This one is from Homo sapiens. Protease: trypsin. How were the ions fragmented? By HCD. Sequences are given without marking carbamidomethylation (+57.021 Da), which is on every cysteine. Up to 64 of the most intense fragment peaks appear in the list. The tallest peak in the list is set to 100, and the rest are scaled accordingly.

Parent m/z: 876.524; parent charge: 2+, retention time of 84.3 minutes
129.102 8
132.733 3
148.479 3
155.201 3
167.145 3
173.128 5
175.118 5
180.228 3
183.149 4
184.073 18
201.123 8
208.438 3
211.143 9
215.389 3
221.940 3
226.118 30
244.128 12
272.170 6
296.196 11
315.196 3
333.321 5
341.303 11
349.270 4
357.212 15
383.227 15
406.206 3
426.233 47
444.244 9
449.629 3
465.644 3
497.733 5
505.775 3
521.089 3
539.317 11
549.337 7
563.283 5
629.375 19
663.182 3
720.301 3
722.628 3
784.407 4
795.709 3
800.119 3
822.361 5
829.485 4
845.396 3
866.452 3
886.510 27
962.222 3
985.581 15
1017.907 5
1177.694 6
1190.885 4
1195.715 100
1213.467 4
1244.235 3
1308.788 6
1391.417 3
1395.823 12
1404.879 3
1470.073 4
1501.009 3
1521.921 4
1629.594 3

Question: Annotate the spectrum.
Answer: {"int LS-CO": 173.128, "y1": 175.118, "int LP-CO": 183.149, "int LS": 201.123, "int LP": 211.143, "b2-H2O": 226.118, "b2": 244.128, "y2": 272.170, "b3": 357.212, "b4-H2O": 426.233, "b4": 444.244, "b5-H2O": 539.317, "y5": 629.375, "y7": 829.485, "y8": 886.510, "y9": 985.581, "y11-H2O": 1177.694, "y11": 1195.715, "y12": 1308.788, "y13": 1395.823}

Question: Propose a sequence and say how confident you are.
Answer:
1. [+43.0058]-SLLSLPLVGSLPFLPR	99%

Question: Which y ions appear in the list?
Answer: y1, y2, y5, y7, y8, y9, y11, y12 and y13.

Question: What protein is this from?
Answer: Steroid 17-alpha-hydroxylase/17,20 lyase (CYP17A1, P05093), residues 30 to 45.

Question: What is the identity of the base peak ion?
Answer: m/z 1195.715, ion y11, the last 11 residues (PLVGSLPFLPR), charge 1+.

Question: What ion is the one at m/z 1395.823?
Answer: Ion y13 is the peak at m/z 1395.823: the last 13 residues (SLPLVGSLPFLPR), charge 1+.